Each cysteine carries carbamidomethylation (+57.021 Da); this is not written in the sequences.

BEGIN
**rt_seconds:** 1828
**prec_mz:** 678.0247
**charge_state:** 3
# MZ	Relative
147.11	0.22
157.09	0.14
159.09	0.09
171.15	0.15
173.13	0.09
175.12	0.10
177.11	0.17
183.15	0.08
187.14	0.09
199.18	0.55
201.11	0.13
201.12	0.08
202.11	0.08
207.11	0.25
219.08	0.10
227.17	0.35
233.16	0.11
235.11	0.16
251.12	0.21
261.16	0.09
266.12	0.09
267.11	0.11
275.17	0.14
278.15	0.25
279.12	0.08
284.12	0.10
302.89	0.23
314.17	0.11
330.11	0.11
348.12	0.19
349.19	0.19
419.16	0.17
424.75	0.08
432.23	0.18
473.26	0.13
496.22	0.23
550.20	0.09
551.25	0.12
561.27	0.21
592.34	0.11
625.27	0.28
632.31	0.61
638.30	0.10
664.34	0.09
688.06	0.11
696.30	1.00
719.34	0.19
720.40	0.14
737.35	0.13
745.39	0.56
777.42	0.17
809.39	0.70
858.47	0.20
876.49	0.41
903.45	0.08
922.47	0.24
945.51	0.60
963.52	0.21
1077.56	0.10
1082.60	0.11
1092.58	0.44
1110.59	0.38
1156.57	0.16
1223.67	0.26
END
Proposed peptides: {"LLVEHQGVSFLLAEM[Oxidation]AMK": 0.99}
Calculated mass: 2031.0533 Da
Precursor mass error: -0.5 ppm
Explained intensity: 78%
Bond coverage: 14 of 17
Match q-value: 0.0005
From protein: Medium-chain specific acyl-CoA dehydrogenase, mitochondrial (Acadm, P45952)
Assignments: y6 696.30; y7 809.39; y6-CH4SO 632.31; b9-H2O 945.51; y7-CH4SO 745.39; a2 199.18; b10-H2O 1092.58; b8 876.49; b10 1110.59; b2 227.17; y5 625.27; b11 1223.67; y2 278.15; internal-SF-CO 207.11; y8 922.47; y4 496.22; y1 147.11; y5-CH4SO 561.27; b9 963.52; y8-CH4SO 858.47; internal-AEM[Oxidation] 348.12; y3 349.19; y4-CH4SO 432.23; b7 777.42; internal-AEM[Oxidation]A 419.16; internal-SF 235.11; y10 1156.57; b6 720.40; b9-H2O++ 473.26; a10 1082.60; internal-EH 267.11; b5 592.34; internal-FL-CO 233.16; internal-AEM[Oxidation]-H2O 330.11; internal-LAE 314.17; internal-M[Oxidation]A 219.08; internal-FL 261.16; internal-HQ 266.12; y16++ 903.45

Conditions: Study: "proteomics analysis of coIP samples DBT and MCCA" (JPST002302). Taxonomy: Mus musculus. Sample conditions: genotype: wild type; treatment: IgG control pull-down. The digest was prepared with trypsin. MS2 spectra: HCD, acquired on Q Exactive.